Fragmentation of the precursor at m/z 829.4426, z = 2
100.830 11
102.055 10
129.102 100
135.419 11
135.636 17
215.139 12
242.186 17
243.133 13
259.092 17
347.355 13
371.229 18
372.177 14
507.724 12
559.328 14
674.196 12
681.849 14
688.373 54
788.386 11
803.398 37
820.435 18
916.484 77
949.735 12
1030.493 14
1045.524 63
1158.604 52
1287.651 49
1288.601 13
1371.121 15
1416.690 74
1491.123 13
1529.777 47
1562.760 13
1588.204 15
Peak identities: [(129.102, "y1-H2O"), (916.484, "y7"), (1416.690, "y11"), (1045.524, "y8"), (688.373, "y5"), (1158.604, "y9"), (1287.651, "y10"), (1529.777, "y12"), (803.398, "y6"), (371.229, "b3"), (820.435, "prec-H2O++"), (242.186, "b2"), (259.092, "EE internal"), (372.177, "LEE internal"), (559.328, "y4"), (243.133, "LE internal"), (215.139, "LE-CO internal"), (102.055, "imm. E")]
Suggested sequence: KLEELELDEQQRK
Est. probability: 99%
Error: +1.4 ppm
Explained intensity: 78%
Backbone bonds with an ion: 9 of 12
Organism: Mus musculus
Observed mass: 1656.871 Da
Residues the ladder does not order: Q10-K13

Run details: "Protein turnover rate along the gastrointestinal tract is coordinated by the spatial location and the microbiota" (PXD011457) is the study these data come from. Sample source (organism): Mus musculus. Recorded for this sample: fraction: SAX fraction pH 3. The peptides come from proteins digested with trypsin. Method used for fragmentation: HCD.